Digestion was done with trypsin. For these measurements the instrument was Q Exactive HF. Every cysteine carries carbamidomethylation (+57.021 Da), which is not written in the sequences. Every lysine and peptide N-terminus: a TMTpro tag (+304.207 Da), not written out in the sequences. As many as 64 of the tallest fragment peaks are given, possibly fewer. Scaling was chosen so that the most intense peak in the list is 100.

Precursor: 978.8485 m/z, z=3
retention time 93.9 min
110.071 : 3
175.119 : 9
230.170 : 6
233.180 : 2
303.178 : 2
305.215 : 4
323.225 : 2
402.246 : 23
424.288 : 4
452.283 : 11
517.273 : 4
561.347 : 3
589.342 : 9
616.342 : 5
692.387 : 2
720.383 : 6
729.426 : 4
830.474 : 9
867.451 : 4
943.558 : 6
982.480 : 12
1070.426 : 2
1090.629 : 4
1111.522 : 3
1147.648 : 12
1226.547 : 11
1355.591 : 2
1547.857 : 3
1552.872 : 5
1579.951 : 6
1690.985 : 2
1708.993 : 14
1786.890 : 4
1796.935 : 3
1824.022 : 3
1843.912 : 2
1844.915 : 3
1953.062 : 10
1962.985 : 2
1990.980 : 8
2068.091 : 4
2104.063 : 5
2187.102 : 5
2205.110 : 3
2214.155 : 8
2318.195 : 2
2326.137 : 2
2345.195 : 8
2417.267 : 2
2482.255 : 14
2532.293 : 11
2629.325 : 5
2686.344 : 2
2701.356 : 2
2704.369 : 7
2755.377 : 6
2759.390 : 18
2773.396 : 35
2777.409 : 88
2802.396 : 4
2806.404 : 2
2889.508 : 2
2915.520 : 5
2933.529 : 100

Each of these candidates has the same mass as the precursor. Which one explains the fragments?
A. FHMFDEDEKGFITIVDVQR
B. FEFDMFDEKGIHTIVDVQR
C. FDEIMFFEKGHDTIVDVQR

The answer is A.

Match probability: 0.99
Assigned peaks:
175.119	y1
303.178	y2
402.246	y3
517.273	y4
616.342	y5
729.426	y6
830.474	y7
943.558	y8
1090.629	y9
1147.648	y10
1579.951	y11
1708.993	y12
1824.022	y13
1953.062	y14
2068.091	y15
452.283	b1
589.342	b2
720.383	b3
867.451	b4
982.480	b5
1111.522	b6
1226.547	b7
1355.591	b8
1844.915	b10
1690.985	y12-H2O
424.288	a1
561.347	a2
692.387	a3
110.071	imm H
305.215	intact tag